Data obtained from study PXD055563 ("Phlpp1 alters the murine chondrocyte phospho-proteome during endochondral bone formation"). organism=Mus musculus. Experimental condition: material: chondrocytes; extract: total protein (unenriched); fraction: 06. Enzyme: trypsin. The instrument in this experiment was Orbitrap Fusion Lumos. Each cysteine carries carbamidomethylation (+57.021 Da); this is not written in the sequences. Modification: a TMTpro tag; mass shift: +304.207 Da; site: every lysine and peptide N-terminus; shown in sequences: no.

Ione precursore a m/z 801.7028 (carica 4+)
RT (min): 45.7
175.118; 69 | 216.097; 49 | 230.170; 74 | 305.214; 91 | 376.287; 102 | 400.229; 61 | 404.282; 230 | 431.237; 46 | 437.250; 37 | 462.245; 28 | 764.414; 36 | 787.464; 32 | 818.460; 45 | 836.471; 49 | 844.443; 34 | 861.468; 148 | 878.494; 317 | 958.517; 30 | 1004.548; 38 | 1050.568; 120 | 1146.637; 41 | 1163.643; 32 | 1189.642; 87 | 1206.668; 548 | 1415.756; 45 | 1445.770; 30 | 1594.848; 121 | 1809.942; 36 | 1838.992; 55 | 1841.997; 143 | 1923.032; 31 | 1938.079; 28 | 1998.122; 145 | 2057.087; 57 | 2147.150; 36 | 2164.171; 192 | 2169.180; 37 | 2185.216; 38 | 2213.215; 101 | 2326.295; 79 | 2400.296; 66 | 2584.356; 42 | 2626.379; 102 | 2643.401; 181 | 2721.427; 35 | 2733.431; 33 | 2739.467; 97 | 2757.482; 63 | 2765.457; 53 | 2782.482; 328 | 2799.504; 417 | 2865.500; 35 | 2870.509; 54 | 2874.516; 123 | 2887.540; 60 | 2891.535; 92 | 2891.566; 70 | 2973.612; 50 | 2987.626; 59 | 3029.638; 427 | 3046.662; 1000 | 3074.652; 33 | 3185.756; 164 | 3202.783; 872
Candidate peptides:
- VPASQPRPESKPDSQIPPQRPQR | 90%
PTMs: only the fixed ones | Intensity explained: 36% | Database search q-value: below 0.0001
Peaks accounted for:
175.118: y(1)
305.214: intact tag
376.287: a(1)
400.229: y(3)
404.282: b(1)
431.237: y(7)-NH3++
764.414: y(6)-NH3
787.464: b(5)
861.468: y(7)-NH3
878.494: y(7)
958.517: internal PESKPD
1163.643: b(16)++
1189.642: y(10)-NH3
1206.668: y(10)
1938.079: y(14)
1998.122: b(13)
2147.150: y(16)-NH3
2164.171: y(16)
2185.216: a(15)
2213.215: b(15)
2326.295: b(16)
2400.296: y(18)-NH3
2782.482: y(22)-H2O